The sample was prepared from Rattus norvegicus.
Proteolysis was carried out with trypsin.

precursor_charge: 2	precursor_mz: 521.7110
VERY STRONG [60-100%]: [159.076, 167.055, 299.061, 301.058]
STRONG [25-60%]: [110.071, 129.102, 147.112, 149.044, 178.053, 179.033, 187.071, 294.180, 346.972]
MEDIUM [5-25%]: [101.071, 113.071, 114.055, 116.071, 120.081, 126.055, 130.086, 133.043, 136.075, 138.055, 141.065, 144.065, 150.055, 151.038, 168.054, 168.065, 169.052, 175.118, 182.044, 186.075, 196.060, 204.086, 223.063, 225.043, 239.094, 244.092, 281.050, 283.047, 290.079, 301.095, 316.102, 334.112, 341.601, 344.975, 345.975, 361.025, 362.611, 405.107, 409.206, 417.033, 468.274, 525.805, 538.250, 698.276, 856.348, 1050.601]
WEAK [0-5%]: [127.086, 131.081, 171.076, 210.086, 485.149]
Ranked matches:
* DAGTC[Carbamidomethyl]EDFK | near certain, 99%
Modifications: carbamidomethylation on C5
Elemental formula: C42H63N11O18S
Precursor mass error: +0.1 ppm
Share of listed intensity explained: 30%
Bond coverage: 7 of 8
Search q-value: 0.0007
Protein's organism: Rattus norvegicus
Neutral mass: 1041.407 Da
Stretches of unproven order: D1-A2
Peak assignments:
* 120.081 = imm F
* 129.102 = y1-H2O
* 130.086 = y1-NH3
* 133.043 = imm C(cam)
* 147.112 = y1
* 159.076 = a2
* 187.071 = b2
* 244.092 = b3
* 294.180 = y2
* 405.107 = int. C[Carbamidomethyl]ED
* 409.206 = y3
* 538.250 = y4
* 698.276 = y5
* 856.348 = y7